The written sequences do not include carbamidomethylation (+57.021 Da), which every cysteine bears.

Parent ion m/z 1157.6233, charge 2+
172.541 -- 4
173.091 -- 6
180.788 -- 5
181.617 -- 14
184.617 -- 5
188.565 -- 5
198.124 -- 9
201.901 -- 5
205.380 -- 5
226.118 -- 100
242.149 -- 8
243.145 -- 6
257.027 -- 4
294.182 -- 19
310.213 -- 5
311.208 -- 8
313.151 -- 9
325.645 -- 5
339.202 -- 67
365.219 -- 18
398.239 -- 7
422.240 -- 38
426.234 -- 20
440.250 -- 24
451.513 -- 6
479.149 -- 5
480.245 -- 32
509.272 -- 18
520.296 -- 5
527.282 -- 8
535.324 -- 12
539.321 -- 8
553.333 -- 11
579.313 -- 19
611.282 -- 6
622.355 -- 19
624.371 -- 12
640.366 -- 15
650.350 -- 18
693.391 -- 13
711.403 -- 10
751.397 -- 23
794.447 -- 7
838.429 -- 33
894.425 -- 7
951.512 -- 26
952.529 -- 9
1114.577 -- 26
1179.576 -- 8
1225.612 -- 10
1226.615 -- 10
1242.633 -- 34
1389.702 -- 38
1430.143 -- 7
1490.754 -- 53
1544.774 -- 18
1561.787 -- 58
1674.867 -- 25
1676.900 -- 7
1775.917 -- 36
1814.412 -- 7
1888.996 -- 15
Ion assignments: y2 = 294.182 | y3 = 365.219 | y4 = 480.245 | y5 = 579.313 | y6 = 650.350 | y7 = 751.397 | y8 = 838.429 | y9 = 951.512 | y10 = 1114.577 | y11 = 1242.633 | y12 = 1389.702 | y13 = 1490.754 | y14 = 1561.787 | y15 = 1674.867 | y16 = 1775.917 | y17 = 1888.996 | b4 = 426.234 | b5 = 539.321 | b6 = 640.366 | y11-NH3 = 1225.612 | y14-NH3 = 1544.774 | b6-H2O = 622.355 | a4 = 398.239 | internal AT = 173.091 | internal PQ-CO = 198.124 | internal PQ = 226.118 | internal QL = 242.149 | internal SPQ = 313.151 | internal PQL = 339.202 | internal PQLT = 440.250 | internal PQLTL = 553.333 | internal PQLTLA = 624.371 | y11-NH3 isotope = 1226.615
Leading candidate: ISPQLTLATFQYLSTAVDAFK
Match probability: 99%
Modifications: none | Calculated mass: 2313.2256 Da | Explained intensity: 77% | Backbone bonds with an ion: 16 of 20 | Protein: Unextended protein (uex, A0A0B7P9G0) | Order not fixed by the main ion series: I1-Q4, F20-K21

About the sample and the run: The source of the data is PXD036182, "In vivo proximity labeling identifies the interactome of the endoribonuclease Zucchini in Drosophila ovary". Species: Drosophila melanogaster. Sample conditions: material: ovary; genotype: transgenic Zucchini-TurboID; treatment: bait: Zucchini-TurboID; extract: streptavidin-enriched biotinylated peptides. The digestion used trypsin. Spectra from Orbitrap Eclipse, fragmentation method HCD.